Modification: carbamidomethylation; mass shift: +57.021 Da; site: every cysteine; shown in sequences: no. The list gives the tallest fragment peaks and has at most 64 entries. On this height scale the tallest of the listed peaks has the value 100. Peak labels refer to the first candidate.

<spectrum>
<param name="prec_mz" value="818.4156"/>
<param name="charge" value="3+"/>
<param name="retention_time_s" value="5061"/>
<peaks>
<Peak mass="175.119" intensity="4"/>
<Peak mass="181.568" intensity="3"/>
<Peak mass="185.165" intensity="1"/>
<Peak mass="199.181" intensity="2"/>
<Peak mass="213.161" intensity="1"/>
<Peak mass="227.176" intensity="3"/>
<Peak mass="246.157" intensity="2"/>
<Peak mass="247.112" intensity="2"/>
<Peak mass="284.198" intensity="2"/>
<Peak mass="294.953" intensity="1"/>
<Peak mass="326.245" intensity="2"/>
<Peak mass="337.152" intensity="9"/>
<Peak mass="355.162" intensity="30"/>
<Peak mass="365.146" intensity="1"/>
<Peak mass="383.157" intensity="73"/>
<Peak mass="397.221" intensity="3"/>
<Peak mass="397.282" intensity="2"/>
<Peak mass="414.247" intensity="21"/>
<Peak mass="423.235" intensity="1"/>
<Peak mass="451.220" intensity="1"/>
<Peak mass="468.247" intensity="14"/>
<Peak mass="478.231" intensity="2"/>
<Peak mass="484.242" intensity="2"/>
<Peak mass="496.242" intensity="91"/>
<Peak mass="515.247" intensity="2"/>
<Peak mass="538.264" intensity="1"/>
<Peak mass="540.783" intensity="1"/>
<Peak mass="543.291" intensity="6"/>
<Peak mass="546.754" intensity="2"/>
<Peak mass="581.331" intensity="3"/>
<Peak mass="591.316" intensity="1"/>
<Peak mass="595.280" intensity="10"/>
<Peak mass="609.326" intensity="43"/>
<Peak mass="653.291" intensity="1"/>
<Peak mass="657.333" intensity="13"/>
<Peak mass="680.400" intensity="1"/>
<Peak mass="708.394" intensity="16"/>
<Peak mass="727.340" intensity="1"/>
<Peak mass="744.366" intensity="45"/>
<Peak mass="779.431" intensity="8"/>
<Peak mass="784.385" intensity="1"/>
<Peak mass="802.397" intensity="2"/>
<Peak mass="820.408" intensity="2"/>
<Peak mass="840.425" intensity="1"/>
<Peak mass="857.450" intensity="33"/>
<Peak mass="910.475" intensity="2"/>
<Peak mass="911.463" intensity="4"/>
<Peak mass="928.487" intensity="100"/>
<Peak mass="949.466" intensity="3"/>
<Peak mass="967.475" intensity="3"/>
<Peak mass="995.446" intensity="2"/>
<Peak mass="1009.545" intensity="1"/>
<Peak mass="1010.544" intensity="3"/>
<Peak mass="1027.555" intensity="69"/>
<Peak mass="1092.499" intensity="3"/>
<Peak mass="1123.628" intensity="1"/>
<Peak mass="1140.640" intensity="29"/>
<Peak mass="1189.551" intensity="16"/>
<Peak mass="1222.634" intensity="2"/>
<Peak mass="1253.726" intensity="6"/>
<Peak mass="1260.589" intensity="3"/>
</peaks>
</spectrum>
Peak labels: y1 (175.119), y3 (423.235), b9(2+) (484.242), y4 (538.264), b10(2+) (540.783), y9(2+) (546.754), y10(2+) (595.280), y5 (653.291), b8-H2O (802.397), b8 (820.408), y16(2+) (910.475), b9-H2O (949.466), b9 (967.475), y8 (995.446), y9 (1092.499), y10 (1189.551), y11 (1260.589)
Top candidate: TSK[Acetyl]STSSVFILAPPNLDDDFTR
Confidence in the match: moderate
Next best: [Acetyl]-TSKSTSSVFILAPPNLDDDFTR (very low)
From protein: GTPase-activating protein BEM2/IPL2 (BEM2, P39960)
Location: 740-761
Taxon: Saccharomyces cerevisiae
Observed mass: 2452.225 Da

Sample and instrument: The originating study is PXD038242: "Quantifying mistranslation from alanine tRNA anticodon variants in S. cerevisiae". The analysed material came from Saccharomyces cerevisiae. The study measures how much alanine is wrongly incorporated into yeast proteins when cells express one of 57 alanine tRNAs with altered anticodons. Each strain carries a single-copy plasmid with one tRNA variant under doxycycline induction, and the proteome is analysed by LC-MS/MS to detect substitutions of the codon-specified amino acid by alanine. Conditions of this sample: material: cells; medium: medium lacking leucine and uracil. Digestion: trypsin. How were the spectra acquired? On Orbitrap Eclipse, using HCD.